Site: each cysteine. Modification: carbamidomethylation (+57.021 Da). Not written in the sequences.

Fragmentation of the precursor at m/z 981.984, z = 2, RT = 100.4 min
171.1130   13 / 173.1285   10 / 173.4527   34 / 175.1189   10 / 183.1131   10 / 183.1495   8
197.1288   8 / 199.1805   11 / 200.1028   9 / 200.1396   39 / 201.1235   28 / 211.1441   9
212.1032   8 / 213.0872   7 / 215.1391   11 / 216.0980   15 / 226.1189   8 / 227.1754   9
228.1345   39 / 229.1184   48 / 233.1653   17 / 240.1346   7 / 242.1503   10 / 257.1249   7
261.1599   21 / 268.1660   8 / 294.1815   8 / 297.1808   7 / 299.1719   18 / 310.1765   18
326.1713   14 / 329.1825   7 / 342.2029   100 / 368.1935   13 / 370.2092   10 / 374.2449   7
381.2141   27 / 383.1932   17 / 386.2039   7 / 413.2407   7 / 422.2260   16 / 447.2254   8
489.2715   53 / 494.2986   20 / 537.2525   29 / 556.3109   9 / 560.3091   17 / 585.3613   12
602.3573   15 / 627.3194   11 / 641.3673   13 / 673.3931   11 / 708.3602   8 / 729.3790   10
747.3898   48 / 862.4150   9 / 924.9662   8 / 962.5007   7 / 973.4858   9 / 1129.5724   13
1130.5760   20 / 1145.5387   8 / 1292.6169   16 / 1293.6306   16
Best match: SAQALSIFGDHQDIYAAR, low
Ion assignments: 1293.6306: y11 isotope | 1292.6169: y11 | 175.1189: y1 | 973.4858: y8 | 708.3602: y6 | 1145.5387: y10

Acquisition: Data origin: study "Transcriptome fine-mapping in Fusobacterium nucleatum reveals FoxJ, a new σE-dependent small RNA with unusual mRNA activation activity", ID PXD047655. Source species: Fusobacterium nucleatum subsp. nucleatum ATCC 23726. Experimental condition: strain: ATCC 23726; material: cells; genome: NZ_CP028109.1. The protease here was trypsin. How were the spectra acquired? On Orbitrap Fusion, using HCD.